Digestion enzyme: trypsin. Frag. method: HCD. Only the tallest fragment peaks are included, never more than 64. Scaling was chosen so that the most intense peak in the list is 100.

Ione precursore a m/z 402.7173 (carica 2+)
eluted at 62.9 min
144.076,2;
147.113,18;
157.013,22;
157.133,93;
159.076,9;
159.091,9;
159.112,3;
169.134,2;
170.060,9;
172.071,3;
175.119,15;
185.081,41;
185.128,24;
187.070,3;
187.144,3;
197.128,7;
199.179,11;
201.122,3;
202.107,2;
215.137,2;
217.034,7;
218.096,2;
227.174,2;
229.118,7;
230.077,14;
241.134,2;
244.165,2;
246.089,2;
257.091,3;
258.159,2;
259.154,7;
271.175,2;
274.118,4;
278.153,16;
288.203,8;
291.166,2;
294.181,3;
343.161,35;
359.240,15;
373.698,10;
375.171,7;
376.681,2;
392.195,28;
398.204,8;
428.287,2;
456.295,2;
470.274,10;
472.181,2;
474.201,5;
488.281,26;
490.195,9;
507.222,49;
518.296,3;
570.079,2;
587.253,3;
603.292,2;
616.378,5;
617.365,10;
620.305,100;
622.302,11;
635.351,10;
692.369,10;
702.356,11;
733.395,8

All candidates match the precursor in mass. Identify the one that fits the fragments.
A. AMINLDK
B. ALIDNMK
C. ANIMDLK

Answer: B (ALIDNMK). The b and y ion matches total 2 for A, 7 for B and 2 for C.

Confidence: firm, 99%
Identified fragments:
147.113	y1
278.153	y2
392.195	y3
507.222	y4
620.305	y5
733.395	y6
185.128	b2
375.171	y3-NH3
490.195	y4-NH3
157.133	a2
199.179	int(LI-CO)
201.122	int(ID-CO)
218.096	int(NM-CO)
227.174	int(LI)
229.118	int(ID)
230.077	int(DN)
246.089	int(NM)
343.161	int(IDN)
474.201	int(IDNM)